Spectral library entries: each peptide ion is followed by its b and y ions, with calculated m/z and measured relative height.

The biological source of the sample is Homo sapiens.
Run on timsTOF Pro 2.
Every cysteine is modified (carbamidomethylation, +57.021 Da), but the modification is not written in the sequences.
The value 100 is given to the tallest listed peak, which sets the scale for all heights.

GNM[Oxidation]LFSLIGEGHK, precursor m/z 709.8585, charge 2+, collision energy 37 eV
[987.526:38] = y9
[840.457:57] = y8
[753.425:80] = y7
[666.292:29] = b6
[640.341:36] = y6
[527.257:45] = y5
[470.236:38] = y4
[432.191:100] = b4
[341.193:64] = y3
[319.107:73] = b3

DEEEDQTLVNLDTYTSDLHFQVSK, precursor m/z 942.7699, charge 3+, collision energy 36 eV
[1291.616:29] = y22²⁺
[1227.095:28] = y21²⁺
[1162.574:18] = y20²⁺
[1161.590:8] = y10
[1105.060:26] = y19²⁺
[1059.448:18] = b9
[1041.031:37] = y18²⁺
[990.507:26] = y17²⁺
[960.379:29] = b8
[933.965:62] = y16²⁺
[884.431:36] = y15²⁺
[847.295:17] = b7
[827.410:21] = y14²⁺
[770.868:38] = y13²⁺
[746.247:100] = b6
[745.399:18] = y6
[713.354:23] = y12²⁺
[662.830:53] = y11²⁺
[618.189:48] = b5
[608.340:45] = y5
[581.299:48] = y10²⁺
[503.162:85] = b4
[461.272:34] = y4
[429.745:34] = y7²⁺
[374.119:48] = b3
[245.077:81] = b2

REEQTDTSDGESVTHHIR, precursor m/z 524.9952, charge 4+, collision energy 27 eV
[978.512:12] = y8
[860.374:14] = b7
[849.469:24] = y7
[762.437:14] = y6
[759.327:35] = b6
[727.337:37] = y13²⁺
[669.823:15] = y12²⁺
[663.369:60] = y5
[644.300:24] = b5
[619.300:26] = y11²⁺
[575.784:100] = y10²⁺
[562.321:30] = y4
[543.252:76] = b4
[518.270:30] = y9²⁺
[489.759:35] = y8²⁺
[425.262:13] = y3
[425.238:45] = y7²⁺
[415.194:14] = b3
[322.654:51] = b5²⁺
[288.203:28] = y2
[286.151:31] = b2

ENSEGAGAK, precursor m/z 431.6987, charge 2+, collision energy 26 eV
[733.348:32] = y8
[619.305:68] = y7
[588.226:11] = b6
[532.273:53] = y6
[403.230:84] = y5
[346.208:48] = y4
[275.171:55] = y3
[218.150:100] = y2

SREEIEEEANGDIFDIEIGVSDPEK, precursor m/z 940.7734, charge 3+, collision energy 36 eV
[1472.650:19] = b13
[1359.566:10] = b12
[1348.663:16] = y12
[1244.539:39] = b11
[1201.595:32] = y11
[1187.517:21] = b10
[1167.043:19] = b21²⁺
[1123.527:20] = b20²⁺
[1103.505:32] = y20²⁺
[1086.568:9] = y10
[1073.992:33] = b19²⁺
[1073.475:8] = b9
[1045.482:58] = b18²⁺
[1002.437:11] = b8
[988.940:36] = b17²⁺
[974.463:30] = y18²⁺
[973.484:24] = y9
[924.418:46] = b16²⁺
[909.941:31] = y17²⁺
[874.423:45] = y16²⁺
[873.395:41] = b7
[867.876:91] = b15²⁺
[844.441:36] = y8
[817.401:26] = y15²⁺
[810.363:44] = b14²⁺
[744.352:34] = b6
[736.829:84] = b13²⁺
[731.377:59] = y13²⁺
[731.357:100] = y7
[680.287:68] = b12²⁺
[674.835:28] = y12²⁺
[674.336:50] = y6
[622.773:39] = b11²⁺
[615.310:31] = b5
[594.262:45] = b10²⁺
[575.267:36] = y5
[543.787:39] = y10²⁺
[537.241:41] = b9²⁺
[502.226:66] = b4
[501.722:46] = b8²⁺
[488.235:63] = y4
[373.208:36] = y3

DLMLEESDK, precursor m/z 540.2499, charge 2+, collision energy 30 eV
[851.382:57] = y7
[720.341:100] = y6
[607.257:61] = y5
[478.214:33] = y4
[473.243:7] = b4
[360.159:33] = b3
[349.172:67] = y3
[262.140:44] = y2
[229.118:14] = b2

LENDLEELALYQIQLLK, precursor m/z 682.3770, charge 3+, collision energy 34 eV
[1089.667:25] = y9
[1027.494:8] = b9
[1018.630:37] = y8
[956.457:34] = b8
[905.545:71] = y7
[843.373:100] = b7
[742.482:64] = y6
[714.330:29] = b6
[614.424:38] = y5
[601.879:55] = y10²⁺
[585.288:39] = b5
[509.818:71] = y8²⁺
[501.340:41] = y4
[472.204:64] = b4
[453.276:8] = y7²⁺
[373.281:41] = y3
[371.745:47] = y6²⁺
[260.197:43] = y2